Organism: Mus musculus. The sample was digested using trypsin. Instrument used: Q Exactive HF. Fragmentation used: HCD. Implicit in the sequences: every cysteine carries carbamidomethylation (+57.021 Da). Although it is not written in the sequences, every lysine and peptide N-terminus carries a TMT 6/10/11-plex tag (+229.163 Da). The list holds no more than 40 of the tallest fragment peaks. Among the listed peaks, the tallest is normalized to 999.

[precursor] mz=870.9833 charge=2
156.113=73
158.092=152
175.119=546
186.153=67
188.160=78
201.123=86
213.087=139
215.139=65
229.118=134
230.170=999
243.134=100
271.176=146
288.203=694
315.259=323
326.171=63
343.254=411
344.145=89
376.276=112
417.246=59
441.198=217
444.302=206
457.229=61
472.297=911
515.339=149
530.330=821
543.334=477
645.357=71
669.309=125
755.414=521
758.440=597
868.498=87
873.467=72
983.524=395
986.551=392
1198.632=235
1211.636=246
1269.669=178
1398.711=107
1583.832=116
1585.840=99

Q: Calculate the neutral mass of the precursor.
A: 1739.952 Da, calculated as (m/z − 1.00728) × 2.

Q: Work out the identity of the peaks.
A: y1-17 = 158.092, y1 = 175.119, internal DI-28 = 201.123, internal PD = 213.087, internal LE-28 = 215.139, internal DI = 229.118, tag ion = 230.170, internal LE = 243.134, y2-17 = 271.176, y2 = 288.203, a1 = 315.259, internal PDI = 326.171, b1 = 343.254, internal DID = 344.145, y3 = 417.246, internal PDID = 441.198, a2 = 444.302, internal DIDL = 457.229, b2 = 472.297, a3 = 515.339, y4 = 530.330, b3 = 543.334, y5 = 645.357, internal PDIDLD = 669.309, b5 = 755.414, y6 = 758.440, b6 = 868.498, y7 = 873.467, b7 = 983.524, y8 = 986.551, y10 = 1198.632, b9 = 1211.636, y11 = 1269.669, y12 = 1398.711

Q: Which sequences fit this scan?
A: LEAPDIDLDLELR
Probability correct: 99%
Alternatives: n/a